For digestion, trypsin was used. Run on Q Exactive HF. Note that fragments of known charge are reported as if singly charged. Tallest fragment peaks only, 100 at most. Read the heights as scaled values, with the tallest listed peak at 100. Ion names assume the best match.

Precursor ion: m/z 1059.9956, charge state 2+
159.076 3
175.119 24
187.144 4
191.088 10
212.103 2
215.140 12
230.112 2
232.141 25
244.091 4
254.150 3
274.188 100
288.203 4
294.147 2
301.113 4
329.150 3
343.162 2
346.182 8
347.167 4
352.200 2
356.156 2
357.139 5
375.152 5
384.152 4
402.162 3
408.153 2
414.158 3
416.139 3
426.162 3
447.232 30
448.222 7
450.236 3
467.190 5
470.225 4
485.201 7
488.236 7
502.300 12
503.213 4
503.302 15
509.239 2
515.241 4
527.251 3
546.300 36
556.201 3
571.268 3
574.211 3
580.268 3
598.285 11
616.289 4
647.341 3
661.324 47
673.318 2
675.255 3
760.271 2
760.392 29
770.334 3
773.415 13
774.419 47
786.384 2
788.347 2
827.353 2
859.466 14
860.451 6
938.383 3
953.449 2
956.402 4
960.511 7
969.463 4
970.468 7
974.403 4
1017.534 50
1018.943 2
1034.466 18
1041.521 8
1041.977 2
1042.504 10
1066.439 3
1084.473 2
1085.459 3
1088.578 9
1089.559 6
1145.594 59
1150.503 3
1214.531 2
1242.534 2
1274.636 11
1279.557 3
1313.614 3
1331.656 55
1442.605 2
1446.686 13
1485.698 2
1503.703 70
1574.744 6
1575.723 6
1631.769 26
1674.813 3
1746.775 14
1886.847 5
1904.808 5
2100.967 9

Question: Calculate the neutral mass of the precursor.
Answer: It is 2117.977 Da, since (m/z − 1.00728) × 2 gives that value.

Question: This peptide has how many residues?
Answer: Residue count: 23.

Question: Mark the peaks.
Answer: 175.119 -> y1 +R, 232.141 -> y2 +G, 346.182 -> y3 +N, 447.232 -> y4 +T, 546.300 -> y5 +V, 661.324 -> y6 +D, 760.392 -> y7 +V, 859.466 -> y8 +V, 960.511 -> y9 +T, 1017.534 -> y10 +G, 1088.578 -> y11 +A, 1145.594 -> y12 +G, 1274.636 -> y13 +E, 1331.656 -> y14 +G, 1446.686 -> y15 +D, 1503.703 -> y16 +G, 1574.744 -> y17 +A, 1631.769 -> y18 +G, 1746.775 -> y19 +D, 215.140 -> b2 +LT, 488.236 -> b5 +GTD, 616.289 -> b7 +GA, 673.318 -> b8 +G, 788.347 -> b9 +D, 974.403 -> b11 +GE, 1485.698 -> y16-H2O, 1886.847 -> y21-H2O, 254.150 -> b3-H2O, 470.225 -> b5-H2O, 527.251 -> b6-H2O, 598.285 -> b7-H2O, 770.334 -> b9-H2O, 827.353 -> b10-H2O, 956.402 -> b11-H2O, 1242.534 -> b15-H2O, 187.144 -> a2, 159.076 -> int TG, 212.103 -> int AGT-H2O, 230.112 -> int AGT, 244.091 -> int DGA, 301.113 -> int DGAG, 375.152 -> int TGTD

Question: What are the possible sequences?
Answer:
1. LTGTDGAGDGEGAGTVVDVTNGR - 0.99

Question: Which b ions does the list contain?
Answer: b2, b5, b7, b8, b9 and b11.